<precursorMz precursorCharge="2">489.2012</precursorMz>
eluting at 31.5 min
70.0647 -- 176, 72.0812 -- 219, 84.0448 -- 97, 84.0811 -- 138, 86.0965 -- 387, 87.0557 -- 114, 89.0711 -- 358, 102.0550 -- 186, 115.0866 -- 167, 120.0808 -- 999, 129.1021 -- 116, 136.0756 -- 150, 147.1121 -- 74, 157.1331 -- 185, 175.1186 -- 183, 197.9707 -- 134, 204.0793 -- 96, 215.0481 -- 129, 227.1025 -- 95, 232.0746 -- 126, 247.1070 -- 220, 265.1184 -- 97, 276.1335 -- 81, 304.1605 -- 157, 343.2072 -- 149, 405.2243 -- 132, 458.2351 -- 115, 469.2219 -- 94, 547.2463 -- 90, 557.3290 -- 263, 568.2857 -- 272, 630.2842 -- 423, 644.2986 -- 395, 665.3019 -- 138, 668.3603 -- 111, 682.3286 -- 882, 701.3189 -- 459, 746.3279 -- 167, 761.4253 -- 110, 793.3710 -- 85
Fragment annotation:
y1 +R 175.12
y3 +FM[Oxidation] 469.22
y5 +NY 746.33
b2 +AC[Carbamidomethyl] 232.07
y3-CH4SO 405.22
y4-CH4SO 568.29
y5-CH4SO 682.33
a2 204.08
immonium N 87.06
immonium F 120.08
immonium Y 136.08
Rank 1: AC[Carbamidomethyl]NYFM[Oxidation]R
Probability correct: 0.90
Molecular formula: C41H60N12O12S2
Theoretical neutral mass: 976.3895 Da
Error: -1.7 ppm
Share of listed intensity explained: 38%
Protein's organism: Schistosoma mansoni
Order not fixed by the main ion series: A1-C2, N3-Y4, F5-M6

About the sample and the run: The sample comes from Schistosoma mansoni. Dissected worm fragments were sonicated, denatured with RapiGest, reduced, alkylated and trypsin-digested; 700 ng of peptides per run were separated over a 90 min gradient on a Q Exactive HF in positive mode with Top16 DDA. Sample conditions: material: esophageal fragment of adult worm; time: adult, 45 days after mouse infection. Digestion: trypsin. Measured on Q Exactive HF.